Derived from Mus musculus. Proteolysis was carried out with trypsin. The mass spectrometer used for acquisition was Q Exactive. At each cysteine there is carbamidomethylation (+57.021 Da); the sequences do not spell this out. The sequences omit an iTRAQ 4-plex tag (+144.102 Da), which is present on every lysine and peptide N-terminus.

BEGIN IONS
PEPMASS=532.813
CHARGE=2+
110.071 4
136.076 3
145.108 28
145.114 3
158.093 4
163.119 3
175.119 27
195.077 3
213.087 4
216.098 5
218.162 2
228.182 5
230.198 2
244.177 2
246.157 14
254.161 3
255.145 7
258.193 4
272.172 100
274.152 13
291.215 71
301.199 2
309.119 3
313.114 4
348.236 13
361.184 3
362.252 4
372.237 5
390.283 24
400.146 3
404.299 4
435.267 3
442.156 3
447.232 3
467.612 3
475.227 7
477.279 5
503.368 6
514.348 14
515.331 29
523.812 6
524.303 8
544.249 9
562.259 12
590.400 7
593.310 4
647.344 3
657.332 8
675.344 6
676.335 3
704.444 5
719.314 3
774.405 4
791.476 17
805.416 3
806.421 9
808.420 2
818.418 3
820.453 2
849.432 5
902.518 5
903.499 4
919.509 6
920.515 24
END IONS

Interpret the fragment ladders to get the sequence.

The precursor appears at m/z 532.813 with charge 2+; its neutral mass is 1063.611 Da.

Stepping through the y ions from the C-terminus, beginning from water plus a proton (19.018):
y1 291.215: +272.197 = K(+144.10)
y2 390.283: +99.068 = V
y3 503.368: +113.085 = L/I
y4 590.400: +87.032 = S
y5 704.444: +114.044 = N
y6 791.476: +87.032 = S
Going from the last y ion to the whole peptide (MH+): 273.14 = E with the terminal +144.10

From the N-terminus, the b series, with one proton (1.007) as its origin:
b1 274.152: +273.145 = E with the terminal +144.10
b2 361.184: +87.032 = S
b3 475.227: +114.043 = N
b4 562.259: +87.032 = S
b5 675.344: +113.085 = L/I
b6 774.405: +99.061 = V
How far from the last b ion to MH+ minus water? 272.20 = K(+144.10)

matched_peptide = ESNSIVK; calculated_mass = 1063.612 Da. The masses do not tell L from I, so that choice is not read from the ladders.

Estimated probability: 99%
Explained peaks: y1 at 291.215, y2 at 390.283, y3 at 503.368, y4 at 590.400, y5 at 704.444, y6 at 791.476, b1 at 274.152, b2 at 361.184, b3 at 475.227, b4 at 562.259, b5 at 675.344, b6 at 774.405, b4-H2O at 544.249, b5-H2O at 657.332, a1 at 246.157, a3 at 447.232, a5 at 647.344, parent-H2O²⁺ at 523.812, parent-NH3²⁺ at 524.303, intact tag at 145.108